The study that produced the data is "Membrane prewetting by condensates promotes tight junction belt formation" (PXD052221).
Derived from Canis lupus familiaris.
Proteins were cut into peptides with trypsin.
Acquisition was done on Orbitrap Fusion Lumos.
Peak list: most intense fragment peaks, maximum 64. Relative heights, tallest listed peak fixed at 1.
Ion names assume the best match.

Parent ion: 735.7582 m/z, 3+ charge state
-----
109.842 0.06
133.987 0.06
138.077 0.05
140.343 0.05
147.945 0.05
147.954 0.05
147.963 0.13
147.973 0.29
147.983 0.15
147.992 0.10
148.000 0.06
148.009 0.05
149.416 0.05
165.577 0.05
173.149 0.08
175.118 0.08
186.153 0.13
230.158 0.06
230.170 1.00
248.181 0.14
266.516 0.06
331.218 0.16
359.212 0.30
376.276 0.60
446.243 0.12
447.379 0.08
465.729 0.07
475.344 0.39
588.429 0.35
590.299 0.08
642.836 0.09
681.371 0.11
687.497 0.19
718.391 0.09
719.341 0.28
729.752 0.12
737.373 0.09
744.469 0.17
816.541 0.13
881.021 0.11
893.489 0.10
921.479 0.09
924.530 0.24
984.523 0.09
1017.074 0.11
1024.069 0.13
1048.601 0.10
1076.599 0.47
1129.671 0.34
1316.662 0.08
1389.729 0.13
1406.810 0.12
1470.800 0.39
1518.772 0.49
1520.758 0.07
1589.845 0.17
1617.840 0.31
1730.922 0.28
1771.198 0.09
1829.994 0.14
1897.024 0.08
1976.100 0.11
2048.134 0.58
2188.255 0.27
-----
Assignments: 376.28: y1, 475.34: y2, 588.43: y3, 687.50: y4, 816.54: y5, 1129.67: y8, 359.21: b1, 446.24: b2, 590.30: b4, 719.34: b5, 1076.60: b6, 1389.73: b9, 1518.77: b10, 1617.84: b11, 1730.92: b12, 1829.99: b13, 331.22: a1, 1048.60: a6, 1589.85: a11, 729.75: precursor-H2O+++, 230.17: whole tag
Plausible peptides: {"[TMT6plex]-ESGSEK[TMT6plex]PSEEVLVK[TMT6plex]": 0.99}
PTMs: a TMT 6/10/11-plex tag on the N-terminus, a TMT 6/10/11-plex tag on K6 and a TMT 6/10/11-plex tag on K14
Formula: C88[13C]12H168N19[15N]3O32
Theoretical neutral mass: 2204.2509 Da
Matched intensity: 55%
Backbone bonds with an ion: 10 of 13
Precursor neutral mass: 2204.253 Da
Residues the ladder does not order: G3-S4, P7-E9